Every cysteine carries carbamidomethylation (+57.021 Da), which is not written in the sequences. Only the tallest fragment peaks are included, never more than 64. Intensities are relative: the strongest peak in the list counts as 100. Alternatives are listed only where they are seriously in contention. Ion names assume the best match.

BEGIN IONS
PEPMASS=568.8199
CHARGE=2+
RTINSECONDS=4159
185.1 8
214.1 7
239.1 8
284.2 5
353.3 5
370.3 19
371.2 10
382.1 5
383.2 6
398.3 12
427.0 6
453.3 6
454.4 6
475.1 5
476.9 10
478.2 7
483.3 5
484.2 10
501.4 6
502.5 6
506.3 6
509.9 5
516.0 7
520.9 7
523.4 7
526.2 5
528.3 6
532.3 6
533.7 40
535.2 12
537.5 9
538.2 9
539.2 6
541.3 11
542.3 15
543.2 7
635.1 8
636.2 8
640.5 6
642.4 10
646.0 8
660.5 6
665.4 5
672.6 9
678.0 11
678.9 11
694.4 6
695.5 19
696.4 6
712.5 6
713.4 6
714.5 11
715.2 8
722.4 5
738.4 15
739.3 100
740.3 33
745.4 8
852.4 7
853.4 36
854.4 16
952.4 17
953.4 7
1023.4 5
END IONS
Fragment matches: y_4 (484.2), y_6 +AS (642.4), y_7 +P (739.3), y_8 +N (853.4), y_9++ +V (476.9), b_3 +IAV (284.2), b_4 +N (398.3), y_3-H2O (353.3), y_7-NH3 (722.4), b_5-NH3 (478.2), b_7-NH3 (636.2), a_8 (738.4), y_7++ or a_4 (370.3), y_9 or b_10 (952.4), y_7 13C (740.3), y_8 13C (854.4)
Candidate: IAVNPASLGER[Label:13C(6)15N(4)] 0.99
Chemical formula: C42[13C]6H83N11[15N]4O16 | Precursor error: +2.4 ppm | Order not shown by the fragments: I1-A2, A6-S7, L8-R11

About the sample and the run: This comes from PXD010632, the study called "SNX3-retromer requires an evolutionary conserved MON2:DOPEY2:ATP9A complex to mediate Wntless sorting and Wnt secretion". Species: Homo sapiens. The sample: strain: RPE-1; material: cell lysate; extract: GFP nanotrap immunoprecipitation; silac channels: GFP (light), GFP-SNX3 (medium), GFP-SNX12 (heavy). Digested with trypsin. MS2 spectra: CID, acquired on LTQ Orbitrap Velos. Fragment tolerance: 0.5 m/z.